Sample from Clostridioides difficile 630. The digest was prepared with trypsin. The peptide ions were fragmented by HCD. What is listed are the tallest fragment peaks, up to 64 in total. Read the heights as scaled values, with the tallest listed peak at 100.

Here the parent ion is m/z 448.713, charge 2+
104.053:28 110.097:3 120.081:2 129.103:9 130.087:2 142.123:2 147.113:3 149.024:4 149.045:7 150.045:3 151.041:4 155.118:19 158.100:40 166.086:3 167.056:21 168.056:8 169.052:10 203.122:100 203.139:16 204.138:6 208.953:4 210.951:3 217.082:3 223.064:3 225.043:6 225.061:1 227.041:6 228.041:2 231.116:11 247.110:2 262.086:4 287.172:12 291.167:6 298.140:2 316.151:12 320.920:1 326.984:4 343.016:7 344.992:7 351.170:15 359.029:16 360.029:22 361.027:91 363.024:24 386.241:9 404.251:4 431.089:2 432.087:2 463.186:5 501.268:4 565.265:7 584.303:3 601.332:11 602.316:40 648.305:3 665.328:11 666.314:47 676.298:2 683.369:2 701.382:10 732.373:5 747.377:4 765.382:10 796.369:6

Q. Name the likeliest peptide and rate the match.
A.
1. MVTDVM(ox)GK [very high, 99%]

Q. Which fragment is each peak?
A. immonium M (104.053); y1-H2O (129.103); y1-NH3 (130.087); y1 (147.113); a2 (203.122); b2 (231.116); y3-CH4SO (287.172); int(VTD-H2O) (298.140); int(VTD) (316.151); y3 (351.170); y4-CH4SO (386.241); int(TDVM(ox)) (463.186); y5-CH4SO (501.268); y5 (565.265); y6-CH4SO (602.316); y6-H2O (648.305); y6 (666.314); y7-CH4SO (701.382); y7-H2O (747.377); y7 (765.382)

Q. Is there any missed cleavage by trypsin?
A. Zero missed sites.